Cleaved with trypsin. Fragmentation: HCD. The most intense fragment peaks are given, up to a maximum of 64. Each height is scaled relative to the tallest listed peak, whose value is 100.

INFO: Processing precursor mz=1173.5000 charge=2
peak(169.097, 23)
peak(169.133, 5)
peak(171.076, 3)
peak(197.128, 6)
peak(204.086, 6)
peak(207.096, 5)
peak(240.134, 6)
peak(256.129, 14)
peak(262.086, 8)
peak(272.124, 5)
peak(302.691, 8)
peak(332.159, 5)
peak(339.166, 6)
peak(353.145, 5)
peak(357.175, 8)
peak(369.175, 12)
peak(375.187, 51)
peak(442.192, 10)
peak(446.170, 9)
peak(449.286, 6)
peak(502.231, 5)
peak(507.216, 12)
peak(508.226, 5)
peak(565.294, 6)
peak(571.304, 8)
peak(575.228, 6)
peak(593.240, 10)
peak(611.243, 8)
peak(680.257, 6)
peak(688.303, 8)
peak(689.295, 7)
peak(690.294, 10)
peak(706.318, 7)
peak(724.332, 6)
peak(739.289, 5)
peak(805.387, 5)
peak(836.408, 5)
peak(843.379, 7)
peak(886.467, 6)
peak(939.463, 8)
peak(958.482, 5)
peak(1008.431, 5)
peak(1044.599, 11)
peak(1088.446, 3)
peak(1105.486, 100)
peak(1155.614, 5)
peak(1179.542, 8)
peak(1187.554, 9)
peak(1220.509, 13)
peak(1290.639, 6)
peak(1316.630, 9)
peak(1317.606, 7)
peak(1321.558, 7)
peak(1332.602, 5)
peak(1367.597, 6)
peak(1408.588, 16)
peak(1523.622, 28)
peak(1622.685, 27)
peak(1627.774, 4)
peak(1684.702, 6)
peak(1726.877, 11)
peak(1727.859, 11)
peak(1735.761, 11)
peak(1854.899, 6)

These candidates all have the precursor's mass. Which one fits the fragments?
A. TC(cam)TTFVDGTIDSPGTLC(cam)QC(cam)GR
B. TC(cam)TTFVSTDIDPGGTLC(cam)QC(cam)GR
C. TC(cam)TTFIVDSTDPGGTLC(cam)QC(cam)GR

(C)
Matched b and y fragment ions: 4 for A, 7 for B and 12 for C.

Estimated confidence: 90%
Matched peaks:
262.086: b2
446.170: b4-18
593.240: b5-18
611.243: b5
680.257: y5
706.318: b6-18
724.332: b6
805.387: b7-18
1008.431: y9
1105.486: y10
1220.509: y11
1321.558: y12
1408.588: y13
1523.622: y14
1622.685: y15
1735.761: y16